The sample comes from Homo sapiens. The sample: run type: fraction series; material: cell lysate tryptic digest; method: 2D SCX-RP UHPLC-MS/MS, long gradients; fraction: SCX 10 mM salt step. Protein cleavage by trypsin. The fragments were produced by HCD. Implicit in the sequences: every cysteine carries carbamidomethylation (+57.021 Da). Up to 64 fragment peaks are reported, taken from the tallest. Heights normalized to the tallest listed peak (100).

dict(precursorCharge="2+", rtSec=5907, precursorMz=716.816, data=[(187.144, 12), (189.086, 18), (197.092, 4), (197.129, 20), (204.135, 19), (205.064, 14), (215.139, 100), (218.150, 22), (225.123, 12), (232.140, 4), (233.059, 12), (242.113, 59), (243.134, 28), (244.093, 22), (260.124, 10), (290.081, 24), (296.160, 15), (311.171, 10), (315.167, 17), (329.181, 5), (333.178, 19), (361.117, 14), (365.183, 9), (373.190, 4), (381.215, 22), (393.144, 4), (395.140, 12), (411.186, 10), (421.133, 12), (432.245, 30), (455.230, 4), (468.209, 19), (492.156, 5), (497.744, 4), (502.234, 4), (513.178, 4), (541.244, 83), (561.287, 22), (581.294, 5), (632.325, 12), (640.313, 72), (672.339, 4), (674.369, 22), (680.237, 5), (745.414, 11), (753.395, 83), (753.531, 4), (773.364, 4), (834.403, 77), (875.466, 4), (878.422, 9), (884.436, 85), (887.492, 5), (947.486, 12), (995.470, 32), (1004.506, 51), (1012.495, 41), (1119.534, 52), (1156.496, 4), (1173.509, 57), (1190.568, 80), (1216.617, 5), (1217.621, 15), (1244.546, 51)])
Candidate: STACQ(deam)MLVCYAK, 99%
Formula: C59H97N15O20S3 | Intensity explained: 40% | Source protein: Importin-5 (IPO5, O00410) | Location: 679-690 | Observed mass: 1431.617 Da | Residues whose order the peaks leave open: S1-T2, C4-Q5, A11-K12
Peaks accounted for:
- 218.150: y(2)
- 381.215: y(3)
- 541.244: y(4)
- 640.313: y(5)
- 753.395: y(6)
- 884.436: y(7)
- 1173.509: y(9)
- 1244.546: y(10)
- 189.086: b(2)
- 260.124: b(3)
- 680.237: b(6)
- 242.113: b(3)-H2O
- 361.117: internal ACQ(deam)
- 373.190: internal LVC
- 395.140: internal CYA
- 492.156: internal ACQ(deam)M